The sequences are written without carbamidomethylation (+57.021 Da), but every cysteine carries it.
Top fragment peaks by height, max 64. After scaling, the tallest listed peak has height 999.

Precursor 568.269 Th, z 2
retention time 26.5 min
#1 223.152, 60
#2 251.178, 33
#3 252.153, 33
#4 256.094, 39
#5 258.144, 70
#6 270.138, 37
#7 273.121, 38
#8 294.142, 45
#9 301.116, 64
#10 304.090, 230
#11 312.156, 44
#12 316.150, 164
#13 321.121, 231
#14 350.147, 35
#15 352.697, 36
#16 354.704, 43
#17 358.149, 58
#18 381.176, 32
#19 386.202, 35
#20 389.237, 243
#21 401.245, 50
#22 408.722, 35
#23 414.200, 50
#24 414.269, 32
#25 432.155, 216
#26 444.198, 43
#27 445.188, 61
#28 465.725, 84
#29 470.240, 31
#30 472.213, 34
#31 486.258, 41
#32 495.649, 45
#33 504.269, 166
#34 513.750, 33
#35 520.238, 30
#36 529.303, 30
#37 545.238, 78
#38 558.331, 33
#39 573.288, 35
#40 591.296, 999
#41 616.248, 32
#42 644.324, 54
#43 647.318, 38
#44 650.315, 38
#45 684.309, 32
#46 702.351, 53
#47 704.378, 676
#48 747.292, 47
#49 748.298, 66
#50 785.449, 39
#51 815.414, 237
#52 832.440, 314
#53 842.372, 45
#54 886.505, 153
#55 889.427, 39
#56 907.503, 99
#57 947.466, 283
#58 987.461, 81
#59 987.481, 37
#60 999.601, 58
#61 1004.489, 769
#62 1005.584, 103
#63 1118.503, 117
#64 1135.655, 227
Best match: MGDQISDLEK
Confidence: high
Modifications: none; Calculated monoisotopic mass: 1134.5227 Da; Bond coverage: 7 of 9; Protein's organism: Caulobacter vibrioides
Peak assignments:
m/z 389.237: y3+
m/z 504.269: y4+
m/z 591.296: y5+
m/z 704.378: y6+
m/z 352.697: y6++
m/z 832.440: y7+
m/z 947.466: y8+
m/z 1004.489: y9+
m/z 304.090: b3+
m/z 432.155: b4+
m/z 545.238: b5+
m/z 747.292: b7+
m/z 258.144: y2-H2O+
m/z 486.258: y4-H2O+
m/z 573.288: y5-H2O+
m/z 815.414: y7-NH3+
m/z 465.725: y8-NH3++
m/z 987.461: y9-NH3+
m/z 842.372: b8-H2O+
m/z 301.116: int(GDQ)
m/z 316.150: int(ISD)
m/z 414.200: int(GDQI)

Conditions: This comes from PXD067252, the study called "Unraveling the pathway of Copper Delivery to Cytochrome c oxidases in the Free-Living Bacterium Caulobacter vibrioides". Material from Caulobacter vibrioides NA1000 was analysed. The sample: strain: NA1000; material: whole cells. Enzyme: trypsin. Instrument used: timsTOF Pro.